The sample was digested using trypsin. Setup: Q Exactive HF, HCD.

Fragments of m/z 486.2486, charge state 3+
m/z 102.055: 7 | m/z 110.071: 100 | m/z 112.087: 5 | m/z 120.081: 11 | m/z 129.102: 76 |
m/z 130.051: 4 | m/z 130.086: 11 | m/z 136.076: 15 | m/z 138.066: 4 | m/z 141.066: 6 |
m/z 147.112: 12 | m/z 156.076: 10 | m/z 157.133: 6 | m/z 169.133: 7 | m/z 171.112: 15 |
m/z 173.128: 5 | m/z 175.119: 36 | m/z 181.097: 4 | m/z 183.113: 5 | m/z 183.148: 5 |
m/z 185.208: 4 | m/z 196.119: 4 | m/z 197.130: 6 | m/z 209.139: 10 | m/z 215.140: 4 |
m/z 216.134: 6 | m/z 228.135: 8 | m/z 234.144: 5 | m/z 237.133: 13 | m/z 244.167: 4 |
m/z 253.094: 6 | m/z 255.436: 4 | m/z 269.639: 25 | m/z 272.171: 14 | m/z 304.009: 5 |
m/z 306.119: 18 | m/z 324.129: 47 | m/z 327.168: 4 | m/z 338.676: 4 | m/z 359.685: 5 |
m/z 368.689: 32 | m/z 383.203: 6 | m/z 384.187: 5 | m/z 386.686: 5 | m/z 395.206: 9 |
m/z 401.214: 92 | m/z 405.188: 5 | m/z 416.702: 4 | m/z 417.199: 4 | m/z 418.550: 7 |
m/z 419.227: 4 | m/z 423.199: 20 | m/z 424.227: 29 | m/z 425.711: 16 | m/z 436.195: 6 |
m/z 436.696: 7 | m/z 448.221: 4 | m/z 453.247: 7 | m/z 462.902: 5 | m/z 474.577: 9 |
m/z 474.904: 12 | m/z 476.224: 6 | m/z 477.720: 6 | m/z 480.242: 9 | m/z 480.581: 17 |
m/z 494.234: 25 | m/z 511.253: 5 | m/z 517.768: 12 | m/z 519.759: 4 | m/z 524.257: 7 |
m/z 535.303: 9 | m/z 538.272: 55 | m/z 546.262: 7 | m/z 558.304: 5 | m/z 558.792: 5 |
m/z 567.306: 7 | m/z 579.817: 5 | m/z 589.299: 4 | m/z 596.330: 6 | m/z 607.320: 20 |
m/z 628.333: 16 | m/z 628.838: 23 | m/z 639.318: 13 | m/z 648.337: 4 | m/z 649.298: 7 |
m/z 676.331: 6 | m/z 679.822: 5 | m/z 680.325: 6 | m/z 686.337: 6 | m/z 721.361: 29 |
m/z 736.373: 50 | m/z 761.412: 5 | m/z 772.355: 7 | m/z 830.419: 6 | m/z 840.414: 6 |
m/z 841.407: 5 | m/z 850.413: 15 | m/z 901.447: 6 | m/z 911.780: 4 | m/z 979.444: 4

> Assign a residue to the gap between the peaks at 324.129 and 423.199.
A residue mass of 99.068, that of valine (V), matches the observed gap of 99.070.

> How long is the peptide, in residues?
It has 13 residues.

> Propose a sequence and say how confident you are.
* ADHVALNPTHPER, 99%

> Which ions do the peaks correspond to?
110.071 is Imm-H, 401.214 is y3+, 538.272 is y4+, 736.373 is y6+, 324.129 is b3+, 175.119 is y1+, 368.689 is y6++, 424.227 is y11+++, 721.361 is b7+, 269.639 is y4++, 494.234 is b5+, 423.199 is b4+, 607.320 is b6+, 306.119 is b3-H2O+, 425.711 is y7++, 171.112 is VA internal, 850.413 is y7+, 237.133 is HV internal, 639.318 is y5+, 517.768 is y9++, 209.139 is HV-CO internal, 480.242 is prec-H2O+++, 228.135 is LN internal, 567.306 is y10++, 102.055 is Imm-E, 253.094 is DH internal, 383.203 is y3-H2O+, 476.224 is b5-H2O+, 901.447 is b9-H2O+, 558.792 is y10-NH3++, 384.187 is y3-NH3+, 558.304 is y10-H2O++, 112.087 is Imm-R-NH3, 359.685 is y6-H2O++, 405.188 is b4-H2O+, 417.199 is y7-NH3++, 416.702 is y7-H2O++, 519.759 is b10-H2O++